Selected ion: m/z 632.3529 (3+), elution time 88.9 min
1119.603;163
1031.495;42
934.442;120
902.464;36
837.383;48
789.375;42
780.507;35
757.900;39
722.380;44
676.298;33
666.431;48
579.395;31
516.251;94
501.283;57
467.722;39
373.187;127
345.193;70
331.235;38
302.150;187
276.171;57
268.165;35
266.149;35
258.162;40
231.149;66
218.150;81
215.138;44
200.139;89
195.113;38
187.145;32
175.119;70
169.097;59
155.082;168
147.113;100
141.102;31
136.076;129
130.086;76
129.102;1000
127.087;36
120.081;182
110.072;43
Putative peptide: KFPGFAKPGTEQYLLAK [high]
PTMs: none | Precursor error: +0.8 ppm | Matched intensity: 64% | Bonds covered: 5 of 16 | Organism: Homo sapiens | Neutral mass: 1894.037 Da
What each peak is:
1119.603;163 "y10"
1031.495;42 "unknown"
934.442;120 "unknown"
902.464;36 "unknown"
837.383;48 "unknown"
789.375;42 "unknown"
780.507;35 "unknown"
757.900;39 "unknown"
722.380;44 "unknown"
676.298;33 "internal PGTEQY"
666.431;48 "unknown"
579.395;31 "unknown"
516.251;94 "unknown"
501.283;57 "internal PGFAK"
467.722;39 "unknown"
373.187;127 "internal PGFA"
345.193;70 "unknown"
331.235;38 "y3"
302.150;187 "internal FPG"
276.171;57 "b2"
268.165;35 "unknown"
266.149;35 "unknown"
258.162;40 "b2-H2O"
231.149;66 "unknown"
218.150;81 "y2"
215.138;44 "unknown"
200.139;89 "y2-H2O"
195.113;38 "unknown"
187.145;32 "unknown"
175.119;70 "unknown"
169.097;59 "unknown"
155.082;168 "unknown"
147.113;100 "y1"
141.102;31 "unknown"
136.076;129 "Imm-Y"
130.086;76 "y1-NH3"
129.102;1000 "y1-H2O"
127.087;36 "unknown"
120.081;182 "Imm-F"
110.072;43 "unknown"

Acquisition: The analysed material came from Homo sapiens. Sample conditions: material: fibroblast cells; treatment: interleukin 1-beta; extract: nuclear protein fraction; method: data-dependent LC-MS/MS, Q Exactive, label-free. For these spectra the fragmentation method was HCD.